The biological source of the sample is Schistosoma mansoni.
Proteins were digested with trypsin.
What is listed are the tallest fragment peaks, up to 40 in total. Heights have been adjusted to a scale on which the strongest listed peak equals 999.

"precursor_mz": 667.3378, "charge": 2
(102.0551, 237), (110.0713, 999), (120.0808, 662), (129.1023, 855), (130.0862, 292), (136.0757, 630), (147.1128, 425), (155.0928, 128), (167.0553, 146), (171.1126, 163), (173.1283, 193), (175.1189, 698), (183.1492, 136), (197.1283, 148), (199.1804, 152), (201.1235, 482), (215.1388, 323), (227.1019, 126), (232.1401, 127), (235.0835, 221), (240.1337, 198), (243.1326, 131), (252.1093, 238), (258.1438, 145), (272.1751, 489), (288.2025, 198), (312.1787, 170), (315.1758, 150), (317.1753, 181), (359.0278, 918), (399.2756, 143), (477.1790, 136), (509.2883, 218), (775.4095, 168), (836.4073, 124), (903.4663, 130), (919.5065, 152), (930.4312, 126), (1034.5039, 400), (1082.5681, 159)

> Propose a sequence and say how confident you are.
WIMQQQSTVGR - good

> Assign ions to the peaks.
{"175.1189": "y1", "272.1751": "a2", "1034.5039": "y9", "775.4095": "y7", "315.1758": "y6-H2O++", "903.4663": "y8", "232.1401": "y2"}

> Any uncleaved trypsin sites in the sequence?
Missed cleavages: none.

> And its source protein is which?
Uncharacterized protein (G4VJ49), residues 123 to 133.